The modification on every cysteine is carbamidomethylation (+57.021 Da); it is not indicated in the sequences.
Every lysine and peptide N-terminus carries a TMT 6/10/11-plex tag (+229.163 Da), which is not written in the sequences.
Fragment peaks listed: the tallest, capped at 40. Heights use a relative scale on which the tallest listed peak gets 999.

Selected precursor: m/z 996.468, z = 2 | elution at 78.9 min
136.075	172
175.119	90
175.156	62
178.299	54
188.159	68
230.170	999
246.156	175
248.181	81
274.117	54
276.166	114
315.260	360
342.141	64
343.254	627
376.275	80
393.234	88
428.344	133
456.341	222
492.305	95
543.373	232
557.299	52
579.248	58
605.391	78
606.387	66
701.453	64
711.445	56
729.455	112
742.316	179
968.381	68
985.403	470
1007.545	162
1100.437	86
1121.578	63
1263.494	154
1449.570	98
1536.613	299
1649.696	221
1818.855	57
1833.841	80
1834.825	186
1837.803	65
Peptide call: LISWYDNEYGYSN(-17.03)R
Match probability: 0.75
Neutral mass: 1990.921 Da
Peak identities:
136.075	172 = immonium Y
175.119	90 = y1+
175.156	62 = none
178.299	54 = none
188.159	68 = none
230.170	999 = intact tag
246.156	175 = none
248.181	81 = none
274.117	54 = int SW
276.166	114 = none
315.260	360 = a1+
342.141	64 = y3-NH3+
343.254	627 = b1+
376.275	80 = none
393.234	88 = none
428.344	133 = a2+
456.341	222 = b2+
492.305	95 = none
543.373	232 = b3+
557.299	52 = none
579.248	58 = y5+
605.391	78 = none
606.387	66 = none
701.453	64 = a4+
711.445	56 = b4-H2O+
729.455	112 = b4+
742.316	179 = y6+
968.381	68 = y8-NH3+
985.403	470 = y8+
1007.545	162 = b6+
1100.437	86 = y9+
1121.578	63 = b7+
1263.494	154 = y10+
1449.570	98 = y11+
1536.613	299 = y12+
1649.696	221 = y13+
1818.855	57 = none
1833.841	80 = none
1834.825	186 = none
1837.803	65 = none

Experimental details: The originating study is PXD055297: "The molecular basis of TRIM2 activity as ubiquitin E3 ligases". The study covers Homo sapiens and Mus musculus. Experimental condition: method: TMT isobaric labelling, high pH reversed-phase fractionation, nanoLC-MS/MS DDA; fraction: fraction 3. Protease: trypsin. Fragmented using HCD.